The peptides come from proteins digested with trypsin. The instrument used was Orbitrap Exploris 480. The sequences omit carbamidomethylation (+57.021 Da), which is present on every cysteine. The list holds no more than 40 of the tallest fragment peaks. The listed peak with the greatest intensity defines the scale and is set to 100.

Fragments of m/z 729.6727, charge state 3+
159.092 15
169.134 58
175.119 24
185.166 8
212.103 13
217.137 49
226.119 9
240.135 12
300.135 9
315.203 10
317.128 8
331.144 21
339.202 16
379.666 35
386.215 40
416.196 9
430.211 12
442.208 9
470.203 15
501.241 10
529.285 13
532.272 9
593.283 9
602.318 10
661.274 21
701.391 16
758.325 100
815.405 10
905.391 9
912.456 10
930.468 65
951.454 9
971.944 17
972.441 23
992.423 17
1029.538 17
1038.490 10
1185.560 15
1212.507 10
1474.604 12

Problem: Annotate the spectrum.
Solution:
758.325 y7
217.137 a2
386.215 y4
379.666 y7++
175.119 y1
972.441 y17++ iso1
661.274 y6
331.144 y6++
971.944 y17++
992.423 y9
212.103 int GPG
1474.604 y13
1212.507 y11
501.241 y5
905.391 y8

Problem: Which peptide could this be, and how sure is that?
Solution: LMPDKKDFGYSFPCDGPGR
Confidence in the match: confident

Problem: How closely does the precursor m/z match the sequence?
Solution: Referenced to the computed m/z of 729.6714, the error is +1.7 ppm.

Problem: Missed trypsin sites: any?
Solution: The number of missed sites is 2: after K5 and K6.

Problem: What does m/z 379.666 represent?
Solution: That peak, m/z 379.666, is y7++: the last 7 residues (PCDGPGR), charge 2+.